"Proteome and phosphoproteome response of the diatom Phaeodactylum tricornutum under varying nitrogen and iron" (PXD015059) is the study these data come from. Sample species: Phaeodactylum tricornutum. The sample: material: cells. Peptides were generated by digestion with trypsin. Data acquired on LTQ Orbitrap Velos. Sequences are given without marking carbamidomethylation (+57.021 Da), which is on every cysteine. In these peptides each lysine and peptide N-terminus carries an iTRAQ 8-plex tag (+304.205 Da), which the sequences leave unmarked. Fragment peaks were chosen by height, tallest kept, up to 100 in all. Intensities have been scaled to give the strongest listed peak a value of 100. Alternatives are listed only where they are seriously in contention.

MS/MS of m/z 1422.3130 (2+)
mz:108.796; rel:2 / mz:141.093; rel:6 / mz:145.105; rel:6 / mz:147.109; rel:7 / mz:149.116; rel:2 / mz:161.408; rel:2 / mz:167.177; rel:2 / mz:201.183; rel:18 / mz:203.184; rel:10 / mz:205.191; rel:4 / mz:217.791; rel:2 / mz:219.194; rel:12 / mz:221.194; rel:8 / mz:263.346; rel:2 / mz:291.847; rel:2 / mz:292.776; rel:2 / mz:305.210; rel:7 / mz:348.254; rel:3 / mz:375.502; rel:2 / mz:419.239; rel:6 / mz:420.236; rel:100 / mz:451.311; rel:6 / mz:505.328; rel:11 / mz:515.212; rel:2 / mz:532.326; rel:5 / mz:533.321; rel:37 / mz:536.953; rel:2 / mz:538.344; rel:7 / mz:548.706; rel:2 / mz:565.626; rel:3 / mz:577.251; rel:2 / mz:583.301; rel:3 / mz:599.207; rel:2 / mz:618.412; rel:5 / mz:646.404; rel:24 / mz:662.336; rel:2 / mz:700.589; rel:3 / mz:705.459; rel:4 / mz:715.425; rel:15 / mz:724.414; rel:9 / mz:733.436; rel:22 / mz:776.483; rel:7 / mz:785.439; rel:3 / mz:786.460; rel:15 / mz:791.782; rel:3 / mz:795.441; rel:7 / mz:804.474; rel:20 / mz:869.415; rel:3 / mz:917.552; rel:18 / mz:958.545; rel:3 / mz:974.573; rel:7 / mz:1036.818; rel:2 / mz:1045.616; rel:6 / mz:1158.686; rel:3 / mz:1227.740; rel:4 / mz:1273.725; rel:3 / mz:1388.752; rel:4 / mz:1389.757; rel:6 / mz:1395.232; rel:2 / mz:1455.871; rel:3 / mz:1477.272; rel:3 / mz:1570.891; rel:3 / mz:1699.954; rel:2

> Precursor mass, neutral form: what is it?
2842.611 Da; that is (m/z − 1.00728) times 2.

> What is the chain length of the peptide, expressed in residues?
The peptide has 19 residues.

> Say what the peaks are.
| m/z | ion |
|---|---|
| 420.236 | b1 |
| 533.321 | b2 |
| 646.404 | b3 |
| 733.436 | b4 |
| 804.474 | b5 |
| 917.552 | b6 |
| 715.425 | b4-18 |
| 786.460 | b5-18 |
| 505.328 | a2 |
| 724.414 | y4 |
| 776.483 | a5 |
| 305.210 | cleaved tag |
| 538.344 | y2 |
| 795.441 | y5 |
| 974.573 | b7 |
| 1045.616 | b8 |
| 451.311 | y1 |
| 1389.757 | b11 iso1 |
| 618.412 | a3 |
| 1227.740 | y6 |
| 1388.752 | b11 |
| 1158.686 | b9 |
| 1570.891 | y9 |
| 1273.725 | b10 |
| 1455.871 | y8 |

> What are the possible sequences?
DILSAIGALDDVEKAGESK - 99%

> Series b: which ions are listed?
b1, b2, b3, b4, b5, b6, b7, b8, b9, b10 and b11.